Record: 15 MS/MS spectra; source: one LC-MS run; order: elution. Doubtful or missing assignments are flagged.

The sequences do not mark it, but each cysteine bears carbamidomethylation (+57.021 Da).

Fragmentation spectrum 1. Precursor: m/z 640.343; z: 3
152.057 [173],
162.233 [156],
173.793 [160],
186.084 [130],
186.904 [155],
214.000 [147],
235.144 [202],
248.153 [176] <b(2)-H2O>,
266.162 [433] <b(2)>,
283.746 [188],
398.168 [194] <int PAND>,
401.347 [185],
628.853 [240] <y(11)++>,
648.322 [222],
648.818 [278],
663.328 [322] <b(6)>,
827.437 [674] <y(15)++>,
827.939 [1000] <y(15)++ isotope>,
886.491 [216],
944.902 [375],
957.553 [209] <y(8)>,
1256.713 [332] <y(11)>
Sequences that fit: {"HKPANDPTTANIHYLVK": "uncertain, 60%", "another sequence or form": "uncertain, 40%"}
Neutral mass: 1918.007 Da

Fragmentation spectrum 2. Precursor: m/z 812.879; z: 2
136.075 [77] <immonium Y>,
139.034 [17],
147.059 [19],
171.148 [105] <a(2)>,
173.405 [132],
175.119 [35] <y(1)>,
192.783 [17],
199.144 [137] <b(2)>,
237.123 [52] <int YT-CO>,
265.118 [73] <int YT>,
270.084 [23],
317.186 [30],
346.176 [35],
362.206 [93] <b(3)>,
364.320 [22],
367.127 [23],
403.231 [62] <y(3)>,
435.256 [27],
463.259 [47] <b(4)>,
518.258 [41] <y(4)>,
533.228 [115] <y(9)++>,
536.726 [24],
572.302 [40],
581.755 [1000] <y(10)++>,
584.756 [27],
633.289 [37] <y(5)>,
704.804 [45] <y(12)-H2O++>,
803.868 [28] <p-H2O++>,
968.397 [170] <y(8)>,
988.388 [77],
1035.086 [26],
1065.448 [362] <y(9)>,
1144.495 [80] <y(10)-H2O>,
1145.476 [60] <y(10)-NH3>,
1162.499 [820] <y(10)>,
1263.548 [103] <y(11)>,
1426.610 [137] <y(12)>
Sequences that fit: {"VVYTPPGYDDDLDR": "secure, 99%"}
Bond coverage: 9 of 13
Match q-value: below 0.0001
From protein: Carbohydrate acetyl esterase/feruloyl esterase (axe1-6A, A0A0D8FSW6)
Neutral mass: 1623.743 Da
Specificity: one end was not made by the enzyme

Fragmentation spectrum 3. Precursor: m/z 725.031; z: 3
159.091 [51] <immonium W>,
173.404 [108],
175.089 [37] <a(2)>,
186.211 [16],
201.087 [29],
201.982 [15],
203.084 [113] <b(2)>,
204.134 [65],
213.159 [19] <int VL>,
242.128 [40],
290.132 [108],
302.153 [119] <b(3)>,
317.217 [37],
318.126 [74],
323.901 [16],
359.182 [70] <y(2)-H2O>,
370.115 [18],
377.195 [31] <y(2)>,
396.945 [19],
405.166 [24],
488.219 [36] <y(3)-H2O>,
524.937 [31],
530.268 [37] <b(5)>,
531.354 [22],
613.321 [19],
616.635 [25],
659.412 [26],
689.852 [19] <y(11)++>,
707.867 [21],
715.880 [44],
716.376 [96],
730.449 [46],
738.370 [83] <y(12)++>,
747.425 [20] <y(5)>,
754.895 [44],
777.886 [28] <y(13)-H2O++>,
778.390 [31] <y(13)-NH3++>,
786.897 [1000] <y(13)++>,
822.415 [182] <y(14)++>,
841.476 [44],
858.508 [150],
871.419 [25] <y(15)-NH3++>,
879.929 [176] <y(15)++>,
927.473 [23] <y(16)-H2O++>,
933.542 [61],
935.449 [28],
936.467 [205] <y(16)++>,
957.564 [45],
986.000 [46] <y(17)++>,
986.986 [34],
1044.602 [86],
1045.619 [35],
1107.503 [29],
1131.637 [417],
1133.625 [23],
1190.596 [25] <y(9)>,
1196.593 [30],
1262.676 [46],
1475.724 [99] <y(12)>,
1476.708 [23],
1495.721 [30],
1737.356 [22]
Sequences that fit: {"MAVLDAPPGMSVQ(deam)QIKEW(ox)R": "probable, 90%"}
Bond coverage: 10 of 18
From protein: Phage tail sheath protein (FEAC_28460, A0A0D8FR14)
Neutral mass: 2172.071 Da

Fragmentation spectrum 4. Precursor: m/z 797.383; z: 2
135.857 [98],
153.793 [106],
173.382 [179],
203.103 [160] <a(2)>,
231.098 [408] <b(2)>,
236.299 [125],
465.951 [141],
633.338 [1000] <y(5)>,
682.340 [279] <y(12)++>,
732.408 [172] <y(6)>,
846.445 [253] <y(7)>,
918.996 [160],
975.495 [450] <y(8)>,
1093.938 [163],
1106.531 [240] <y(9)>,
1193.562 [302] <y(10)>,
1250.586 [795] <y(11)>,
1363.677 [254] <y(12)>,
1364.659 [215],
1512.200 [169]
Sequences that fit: {"TEIGSMENVPDFVR": "secure, 99%"}
Bond coverage: 8 of 13
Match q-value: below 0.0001
From protein: Citrate synthase (aarA, A0A0D8FWD8)
Neutral mass: 1592.751 Da
Specificity: one end was not made by the enzyme

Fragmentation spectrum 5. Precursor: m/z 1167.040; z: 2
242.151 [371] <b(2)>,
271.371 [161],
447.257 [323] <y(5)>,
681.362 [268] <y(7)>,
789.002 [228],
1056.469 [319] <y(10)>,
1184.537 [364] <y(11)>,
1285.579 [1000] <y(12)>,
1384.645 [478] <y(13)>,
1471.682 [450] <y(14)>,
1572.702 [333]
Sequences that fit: {"LQYANGNTSVTQEMDAYASAAK": "probable, 90%"}
Bond coverage: 8 of 21
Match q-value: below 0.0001
From protein: Periplasmic oligopeptide-binding protein (oppA, A0A0D8FXN5)
Neutral mass: 2332.065 Da
Specificity: one end was not made by the enzyme

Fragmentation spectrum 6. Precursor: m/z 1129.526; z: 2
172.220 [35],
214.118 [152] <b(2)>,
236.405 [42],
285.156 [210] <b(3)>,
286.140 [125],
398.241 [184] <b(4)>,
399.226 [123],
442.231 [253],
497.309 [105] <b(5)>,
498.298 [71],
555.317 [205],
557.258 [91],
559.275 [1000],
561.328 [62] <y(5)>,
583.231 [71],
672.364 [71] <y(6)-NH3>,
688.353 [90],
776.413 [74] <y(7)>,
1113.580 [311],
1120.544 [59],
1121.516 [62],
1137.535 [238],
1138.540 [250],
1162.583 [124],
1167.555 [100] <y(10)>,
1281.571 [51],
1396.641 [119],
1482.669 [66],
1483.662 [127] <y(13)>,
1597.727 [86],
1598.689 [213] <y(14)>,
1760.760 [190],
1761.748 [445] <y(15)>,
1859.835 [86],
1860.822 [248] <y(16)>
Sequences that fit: {"NVAIVYDSNDFDQ(deam)SQAETLK": "probable, 85%", "NVAIVYDSNDFDQSQ(deam)AETLK": "outside chance, 5%"}
The doubt is over which residue is modified.
Bond coverage: 9 of 19
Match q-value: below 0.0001
From protein: Leucine-specific-binding protein (livK, A0A0D8FQH3)
Neutral mass: 2257.037 Da

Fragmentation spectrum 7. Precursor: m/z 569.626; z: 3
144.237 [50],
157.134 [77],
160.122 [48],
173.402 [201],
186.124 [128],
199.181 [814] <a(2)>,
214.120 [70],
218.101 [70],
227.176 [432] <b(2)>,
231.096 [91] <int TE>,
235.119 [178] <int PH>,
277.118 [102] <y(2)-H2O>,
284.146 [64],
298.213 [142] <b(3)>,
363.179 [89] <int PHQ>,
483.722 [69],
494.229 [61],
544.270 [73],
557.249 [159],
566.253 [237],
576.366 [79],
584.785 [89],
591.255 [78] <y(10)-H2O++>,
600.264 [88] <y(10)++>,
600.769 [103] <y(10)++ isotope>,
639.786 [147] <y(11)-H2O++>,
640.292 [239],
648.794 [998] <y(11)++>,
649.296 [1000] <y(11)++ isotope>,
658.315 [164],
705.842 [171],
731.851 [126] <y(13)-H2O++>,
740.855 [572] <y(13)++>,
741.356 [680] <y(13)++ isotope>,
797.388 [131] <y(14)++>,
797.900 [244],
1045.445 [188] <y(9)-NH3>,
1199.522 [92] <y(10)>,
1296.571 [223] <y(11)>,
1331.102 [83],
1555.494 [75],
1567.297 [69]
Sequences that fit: {"LLALPHQWGGHTTEF": "probable, 90%"}
Bond coverage: 5 of 14
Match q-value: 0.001
From protein: Heavy metal-binding domain-containing protein (FEAC_28580, A0A0D8FQK1)
Neutral mass: 1705.856 Da
Specificity: one end was not made by the enzyme

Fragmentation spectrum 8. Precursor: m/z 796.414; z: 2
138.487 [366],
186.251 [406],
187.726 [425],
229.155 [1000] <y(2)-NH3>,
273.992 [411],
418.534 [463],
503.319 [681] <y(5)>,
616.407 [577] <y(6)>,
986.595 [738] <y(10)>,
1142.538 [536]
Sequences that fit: {"VDFDEGDVVIGTVVK": "uncertain, 60%", "another sequence or form": "uncertain, 40%"}
Neutral mass: 1590.813 Da

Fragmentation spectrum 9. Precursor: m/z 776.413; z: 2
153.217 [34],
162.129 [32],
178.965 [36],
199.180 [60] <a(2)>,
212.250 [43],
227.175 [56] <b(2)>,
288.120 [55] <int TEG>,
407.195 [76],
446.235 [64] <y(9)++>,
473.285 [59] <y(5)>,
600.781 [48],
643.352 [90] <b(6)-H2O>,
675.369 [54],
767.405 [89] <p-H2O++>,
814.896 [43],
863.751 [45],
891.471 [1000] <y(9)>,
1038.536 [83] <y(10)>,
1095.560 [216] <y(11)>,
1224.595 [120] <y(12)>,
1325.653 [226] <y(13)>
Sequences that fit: {"ILTEGFPTYGGLAGR": "probable, 90%"}
Bond coverage: 6 of 14
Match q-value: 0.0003
From protein: Tyrosine phenol-lyase (tpl, A0A0D8FQH8)
Neutral mass: 1550.811 Da
Specificity: one end was not made by the enzyme

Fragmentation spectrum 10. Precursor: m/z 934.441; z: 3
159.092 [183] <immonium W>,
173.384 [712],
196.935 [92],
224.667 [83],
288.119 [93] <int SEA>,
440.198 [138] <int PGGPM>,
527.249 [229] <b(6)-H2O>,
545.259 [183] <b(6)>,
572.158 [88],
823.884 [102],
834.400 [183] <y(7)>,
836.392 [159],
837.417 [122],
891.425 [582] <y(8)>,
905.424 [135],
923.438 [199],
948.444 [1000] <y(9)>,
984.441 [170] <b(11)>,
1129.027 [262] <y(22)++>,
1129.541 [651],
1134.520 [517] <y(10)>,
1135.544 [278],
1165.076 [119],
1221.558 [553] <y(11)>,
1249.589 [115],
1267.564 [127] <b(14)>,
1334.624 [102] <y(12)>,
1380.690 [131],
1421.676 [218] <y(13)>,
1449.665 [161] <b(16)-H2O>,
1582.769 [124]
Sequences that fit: {"VSEASAPGGPMPDAISISWGGPESTWSK": "probable, 90%"}
Bond coverage: 10 of 27
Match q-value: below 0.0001
From protein: Pseudomonalisin (pcp4, A0A0D8FTV2)
Neutral mass: 2800.301 Da
Specificity: one end was not made by the enzyme

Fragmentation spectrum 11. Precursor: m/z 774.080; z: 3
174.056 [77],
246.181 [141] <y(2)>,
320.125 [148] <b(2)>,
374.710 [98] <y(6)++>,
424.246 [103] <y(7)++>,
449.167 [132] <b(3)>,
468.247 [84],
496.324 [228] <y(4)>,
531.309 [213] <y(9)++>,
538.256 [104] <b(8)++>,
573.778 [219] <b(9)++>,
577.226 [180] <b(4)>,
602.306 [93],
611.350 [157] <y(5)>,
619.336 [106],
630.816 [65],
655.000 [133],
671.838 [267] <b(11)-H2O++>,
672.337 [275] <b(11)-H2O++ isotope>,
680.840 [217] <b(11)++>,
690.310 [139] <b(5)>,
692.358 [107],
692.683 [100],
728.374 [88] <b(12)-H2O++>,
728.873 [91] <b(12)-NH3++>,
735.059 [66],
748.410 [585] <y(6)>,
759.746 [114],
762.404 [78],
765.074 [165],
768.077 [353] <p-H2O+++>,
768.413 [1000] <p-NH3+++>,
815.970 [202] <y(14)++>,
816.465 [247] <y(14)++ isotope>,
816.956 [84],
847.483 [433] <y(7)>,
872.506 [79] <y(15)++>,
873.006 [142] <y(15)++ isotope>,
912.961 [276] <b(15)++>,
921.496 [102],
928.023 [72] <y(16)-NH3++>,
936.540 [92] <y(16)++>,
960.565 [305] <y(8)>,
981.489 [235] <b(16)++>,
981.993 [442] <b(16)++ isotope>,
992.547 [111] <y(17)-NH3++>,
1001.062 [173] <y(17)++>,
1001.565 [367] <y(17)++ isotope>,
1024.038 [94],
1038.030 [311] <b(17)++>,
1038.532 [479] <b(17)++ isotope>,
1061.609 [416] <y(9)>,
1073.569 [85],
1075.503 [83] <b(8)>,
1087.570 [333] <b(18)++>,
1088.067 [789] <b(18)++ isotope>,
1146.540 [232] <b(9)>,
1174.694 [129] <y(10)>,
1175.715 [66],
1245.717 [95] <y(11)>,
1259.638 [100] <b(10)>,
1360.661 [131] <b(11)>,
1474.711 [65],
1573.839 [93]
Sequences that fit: {"TW(diox)EQLKQEALTLVHDHLVK": "probable, 90%"}
Bond coverage: 15 of 18
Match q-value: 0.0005
From protein: Putative ABC transporter-binding protein (FEAC_27220, A0A0D8FQH5)
Neutral mass: 2319.218 Da

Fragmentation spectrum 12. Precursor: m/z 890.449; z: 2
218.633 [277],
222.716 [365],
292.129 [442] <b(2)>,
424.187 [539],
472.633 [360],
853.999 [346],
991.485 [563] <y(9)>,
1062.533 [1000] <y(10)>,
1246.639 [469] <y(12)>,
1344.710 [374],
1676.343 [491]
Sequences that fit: {"YQLEALAQ(deam)SGFDPLAR": "favoured, 80%", "another sequence or form": "outside chance, 20%"}
Neutral mass: 1778.883 Da

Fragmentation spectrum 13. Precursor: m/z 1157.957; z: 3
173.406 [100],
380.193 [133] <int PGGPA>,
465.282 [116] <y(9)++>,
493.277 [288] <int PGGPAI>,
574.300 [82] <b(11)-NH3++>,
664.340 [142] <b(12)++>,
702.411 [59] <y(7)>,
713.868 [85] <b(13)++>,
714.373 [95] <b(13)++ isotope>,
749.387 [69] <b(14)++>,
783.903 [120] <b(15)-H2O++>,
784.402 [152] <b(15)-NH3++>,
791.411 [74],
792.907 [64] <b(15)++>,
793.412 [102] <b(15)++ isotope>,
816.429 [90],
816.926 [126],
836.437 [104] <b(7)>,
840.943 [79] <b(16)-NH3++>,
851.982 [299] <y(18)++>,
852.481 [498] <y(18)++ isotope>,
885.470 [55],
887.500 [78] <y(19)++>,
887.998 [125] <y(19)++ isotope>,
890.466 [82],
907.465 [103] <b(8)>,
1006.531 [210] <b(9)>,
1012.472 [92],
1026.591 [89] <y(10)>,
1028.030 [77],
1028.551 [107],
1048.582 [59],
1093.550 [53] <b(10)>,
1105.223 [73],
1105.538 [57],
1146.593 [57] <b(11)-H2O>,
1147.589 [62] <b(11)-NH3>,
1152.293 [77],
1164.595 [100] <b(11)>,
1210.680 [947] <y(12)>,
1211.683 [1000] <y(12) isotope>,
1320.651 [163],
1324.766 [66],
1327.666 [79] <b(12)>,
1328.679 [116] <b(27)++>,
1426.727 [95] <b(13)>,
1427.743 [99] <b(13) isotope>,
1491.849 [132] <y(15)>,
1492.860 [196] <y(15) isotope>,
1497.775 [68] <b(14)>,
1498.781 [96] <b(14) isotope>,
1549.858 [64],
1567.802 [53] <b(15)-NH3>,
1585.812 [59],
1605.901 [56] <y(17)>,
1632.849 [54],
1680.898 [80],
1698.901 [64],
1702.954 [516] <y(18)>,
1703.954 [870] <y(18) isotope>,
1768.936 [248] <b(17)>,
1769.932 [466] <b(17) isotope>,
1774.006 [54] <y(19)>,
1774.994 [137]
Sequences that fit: {"LSHQ(deam)QQLAVSAYVASLAPGGPAIPSPNLGLANLSK at M+1": "probable, 90%"}
Bond coverage: 18 of 34
From protein: Menaquinol-cytochrome c reductase cytochrome c subunit (qcrC, A0A0D8FWD7)
Neutral mass: 3470.849 Da (M+1 peak)

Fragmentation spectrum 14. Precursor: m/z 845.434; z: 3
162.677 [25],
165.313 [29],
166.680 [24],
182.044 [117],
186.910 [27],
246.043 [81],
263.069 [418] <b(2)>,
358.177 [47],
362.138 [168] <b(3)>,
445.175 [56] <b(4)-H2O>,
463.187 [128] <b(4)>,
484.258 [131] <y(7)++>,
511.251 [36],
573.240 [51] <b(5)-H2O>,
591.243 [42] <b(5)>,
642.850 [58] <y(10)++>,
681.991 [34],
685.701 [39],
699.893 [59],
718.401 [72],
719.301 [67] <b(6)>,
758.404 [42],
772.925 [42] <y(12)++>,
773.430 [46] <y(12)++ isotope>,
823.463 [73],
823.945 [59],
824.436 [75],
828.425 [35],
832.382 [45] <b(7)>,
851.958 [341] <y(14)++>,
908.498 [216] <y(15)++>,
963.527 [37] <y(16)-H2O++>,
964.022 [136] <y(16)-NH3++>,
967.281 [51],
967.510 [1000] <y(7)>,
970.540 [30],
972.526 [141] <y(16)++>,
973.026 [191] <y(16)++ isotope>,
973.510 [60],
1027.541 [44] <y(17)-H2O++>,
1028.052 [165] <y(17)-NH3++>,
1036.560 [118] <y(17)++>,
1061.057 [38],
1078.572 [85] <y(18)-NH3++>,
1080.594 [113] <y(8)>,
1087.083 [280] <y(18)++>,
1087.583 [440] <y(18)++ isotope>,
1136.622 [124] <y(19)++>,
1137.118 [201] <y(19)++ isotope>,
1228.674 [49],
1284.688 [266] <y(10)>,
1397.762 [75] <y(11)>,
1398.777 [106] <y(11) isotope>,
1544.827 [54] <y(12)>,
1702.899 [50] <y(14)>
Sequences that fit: {"DM(ox)VTQQLGTFLGFIPHW(diox)NIIR": "favoured, 80%", "another sequence or form": "outside chance, 20%"}
Neutral mass: 2533.280 Da

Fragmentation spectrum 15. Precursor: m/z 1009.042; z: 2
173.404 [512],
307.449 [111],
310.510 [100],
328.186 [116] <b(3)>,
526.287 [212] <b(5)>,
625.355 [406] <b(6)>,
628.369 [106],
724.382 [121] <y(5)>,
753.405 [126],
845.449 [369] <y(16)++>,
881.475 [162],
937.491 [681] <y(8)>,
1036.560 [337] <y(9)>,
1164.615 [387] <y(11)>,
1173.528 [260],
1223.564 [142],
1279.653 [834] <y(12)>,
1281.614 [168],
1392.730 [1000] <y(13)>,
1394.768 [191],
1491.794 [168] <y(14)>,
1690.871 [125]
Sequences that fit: {"VIDPTVIDGAVGGVAW(diox)LFR": "outside chance, 35%", "another sequence or form": "favoured, 65%"}
Neutral mass: 2016.069 Da

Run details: The origin of the sample is Ferrimicrobium acidiphilum DSM 19497. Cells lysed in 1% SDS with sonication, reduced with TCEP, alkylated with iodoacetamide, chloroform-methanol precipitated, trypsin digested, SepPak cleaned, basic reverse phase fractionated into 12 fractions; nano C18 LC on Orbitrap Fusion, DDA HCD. Conditions of this sample: strain: DSM 19497; material: cells. Digestion was done with trypsin. The fragmentation method was HCD, and the measurements were made on Orbitrap Fusion.